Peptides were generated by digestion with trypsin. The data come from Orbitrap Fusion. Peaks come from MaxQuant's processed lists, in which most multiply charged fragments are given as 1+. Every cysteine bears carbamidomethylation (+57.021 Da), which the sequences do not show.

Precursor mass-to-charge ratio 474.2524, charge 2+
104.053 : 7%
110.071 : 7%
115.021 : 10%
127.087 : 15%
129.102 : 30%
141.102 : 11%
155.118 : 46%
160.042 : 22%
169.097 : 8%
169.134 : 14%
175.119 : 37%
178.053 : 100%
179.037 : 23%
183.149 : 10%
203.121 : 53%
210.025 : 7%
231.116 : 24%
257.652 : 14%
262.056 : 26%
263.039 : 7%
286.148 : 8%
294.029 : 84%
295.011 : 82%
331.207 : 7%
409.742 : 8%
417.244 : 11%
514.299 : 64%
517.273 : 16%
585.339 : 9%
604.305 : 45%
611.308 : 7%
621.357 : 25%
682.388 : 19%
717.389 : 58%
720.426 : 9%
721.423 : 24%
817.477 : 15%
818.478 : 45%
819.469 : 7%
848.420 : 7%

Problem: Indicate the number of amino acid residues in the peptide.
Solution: Peptide length = 9 residues.

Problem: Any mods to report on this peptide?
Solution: Negative.

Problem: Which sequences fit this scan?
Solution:
1. VMLSGEVGR	almost certain

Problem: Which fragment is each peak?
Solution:
717.389,y7
203.121,a2
604.305,y6
175.119,y1
231.116,b2
517.273,y5
331.207,y3
104.053,Imm-M

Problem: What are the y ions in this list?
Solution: y1, y3, y5, y6 and y7.

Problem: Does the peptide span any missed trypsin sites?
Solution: None present.

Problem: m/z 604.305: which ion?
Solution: The signal at m/z 604.305 is annotated y6: the last 6 residues (SGEVGR), charge 1+.

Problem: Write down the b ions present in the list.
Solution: b2.